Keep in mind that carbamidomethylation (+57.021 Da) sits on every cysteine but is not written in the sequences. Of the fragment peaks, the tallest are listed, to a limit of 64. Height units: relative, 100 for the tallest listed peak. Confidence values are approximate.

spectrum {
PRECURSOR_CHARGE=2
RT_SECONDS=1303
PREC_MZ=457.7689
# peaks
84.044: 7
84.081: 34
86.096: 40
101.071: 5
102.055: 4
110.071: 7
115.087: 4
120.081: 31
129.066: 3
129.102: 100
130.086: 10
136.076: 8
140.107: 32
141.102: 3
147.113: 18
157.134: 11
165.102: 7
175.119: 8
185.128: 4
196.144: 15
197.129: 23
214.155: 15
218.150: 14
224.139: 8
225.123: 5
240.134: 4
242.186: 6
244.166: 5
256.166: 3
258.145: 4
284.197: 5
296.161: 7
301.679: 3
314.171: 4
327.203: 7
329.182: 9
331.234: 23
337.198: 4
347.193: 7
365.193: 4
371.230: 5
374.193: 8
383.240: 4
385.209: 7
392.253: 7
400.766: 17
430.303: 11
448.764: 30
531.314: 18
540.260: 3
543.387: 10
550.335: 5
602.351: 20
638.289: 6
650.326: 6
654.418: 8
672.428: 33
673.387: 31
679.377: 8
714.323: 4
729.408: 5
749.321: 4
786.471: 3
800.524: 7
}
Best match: QLAAK[Propionyl]EAK
Match confidence: strong, 90%
Modifications: propionylation on K5 | Calculated mass: 913.5233 Da | From protein: Prelamin-A/C (LMNA, P02545) | Location: 312-319
Peak annotations: imm. E-H2O at 84.044 | imm. K-NH3 at 84.081 | imm. L/I at 86.096 | a1 at 101.071 | imm. E at 102.055 | y1-H2O at 129.102 | y1-NH3 at 130.086 | y1 at 147.113 | a2 at 214.155 | y2 at 218.150 | b2-H2O at 224.139 | b2-NH3 at 225.123 | int LAA at 256.166 | b3-NH3 at 296.161 | y5^2 at 301.679 | int AAK[Propionyl] at 327.203 | y3-H2O at 329.182 | y6^2 at 337.198 | y3 at 347.193 | int AK[Propionyl]E at 385.209 | precursor-H2O^2 at 448.764 | y4 at 531.314 | b5-H2O at 550.335 | y5 at 602.351 | y6 at 673.387 | b6-H2O at 679.377 | y7 at 786.471

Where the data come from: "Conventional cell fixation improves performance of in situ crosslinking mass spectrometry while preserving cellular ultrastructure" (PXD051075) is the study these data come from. Organisms in this study: Escherichia coli and Homo sapiens. Proteins were cut into peptides with trypsin. Measured on Orbitrap Eclipse (HCD).